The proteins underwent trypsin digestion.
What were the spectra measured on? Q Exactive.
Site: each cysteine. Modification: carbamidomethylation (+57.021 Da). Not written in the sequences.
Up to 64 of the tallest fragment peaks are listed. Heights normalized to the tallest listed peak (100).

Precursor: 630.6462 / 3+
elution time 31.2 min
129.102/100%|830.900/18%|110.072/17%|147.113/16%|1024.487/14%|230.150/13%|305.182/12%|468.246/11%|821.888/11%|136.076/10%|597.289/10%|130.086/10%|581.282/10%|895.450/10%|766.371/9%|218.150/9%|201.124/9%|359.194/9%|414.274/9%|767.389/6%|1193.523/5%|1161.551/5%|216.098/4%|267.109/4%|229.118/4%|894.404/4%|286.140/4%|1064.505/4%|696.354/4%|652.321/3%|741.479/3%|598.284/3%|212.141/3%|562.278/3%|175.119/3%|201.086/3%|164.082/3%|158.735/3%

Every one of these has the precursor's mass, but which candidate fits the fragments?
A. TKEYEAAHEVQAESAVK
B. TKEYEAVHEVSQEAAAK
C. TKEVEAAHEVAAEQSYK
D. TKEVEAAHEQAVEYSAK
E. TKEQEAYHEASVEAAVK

The answer is D. Matches among the b and y ions: 5 for A, 6 for B, 10 for C, 17 for D and 5 for E.

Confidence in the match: 99%
What each peak is: 110.072 [immonium H]; 129.102 [y1-H2O]; 130.086 [y1-NH3]; 136.076 [immonium Y]; 147.113 [y1]; 201.086 [int. EA]; 201.124 [y2-NH3]; 212.141 [b2-H2O]; 218.150 [y2]; 229.118 [int. EV]; 230.150 [b2]; 267.109 [int. HE]; 305.182 [y3]; 359.194 [b3]; 468.246 [y4]; 562.278 [b10²⁺]; 581.282 [y10²⁺]; 597.289 [y5]; 652.321 [y12²⁺]; 696.354 [y6]; 766.371 [y14²⁺]; 767.389 [y7]; 821.888 [y15-H2O²⁺]; 830.900 [y15²⁺]; 895.450 [y8]; 1024.487 [y9]; 1161.551 [y10]